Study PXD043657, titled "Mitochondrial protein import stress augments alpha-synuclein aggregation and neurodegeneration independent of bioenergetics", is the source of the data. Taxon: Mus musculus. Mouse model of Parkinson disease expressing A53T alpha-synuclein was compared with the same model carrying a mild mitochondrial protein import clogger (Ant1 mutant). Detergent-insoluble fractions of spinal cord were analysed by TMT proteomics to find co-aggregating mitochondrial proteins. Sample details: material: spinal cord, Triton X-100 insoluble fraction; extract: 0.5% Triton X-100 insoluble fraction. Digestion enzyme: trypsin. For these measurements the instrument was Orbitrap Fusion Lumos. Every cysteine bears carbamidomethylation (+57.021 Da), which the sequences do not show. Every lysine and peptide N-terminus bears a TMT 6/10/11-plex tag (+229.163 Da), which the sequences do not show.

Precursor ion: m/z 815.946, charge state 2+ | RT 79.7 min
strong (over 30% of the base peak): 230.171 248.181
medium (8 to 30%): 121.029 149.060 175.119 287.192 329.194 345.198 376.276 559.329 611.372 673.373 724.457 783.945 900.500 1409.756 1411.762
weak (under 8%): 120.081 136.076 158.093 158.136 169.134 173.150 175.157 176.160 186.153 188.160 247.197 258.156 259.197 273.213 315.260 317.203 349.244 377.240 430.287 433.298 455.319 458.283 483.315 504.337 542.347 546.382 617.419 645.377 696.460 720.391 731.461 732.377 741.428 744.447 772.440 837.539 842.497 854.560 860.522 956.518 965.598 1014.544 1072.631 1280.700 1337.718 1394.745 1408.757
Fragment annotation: y1 +R 175.119, b1 +G 287.192, b3 +PV 483.315, b4 +Q 611.372, b5 +L 724.457, b6 +I 837.539, b7 +Q 965.598, y1-NH3 158.093, y2-CH4SO 258.156, y8-CH4SO 956.518, y11-CH4SO 1280.700, a1 259.197, a3 455.319, a5 696.460, parent-CH4SO²⁺ 783.945, tag ion 230.171
Call: GPVQLIQQSEM(ox)R
Conf.: strong, 90%
Mods: oxidation on M11; Cleavages seen: 7 of 11; Organism: Mus musculus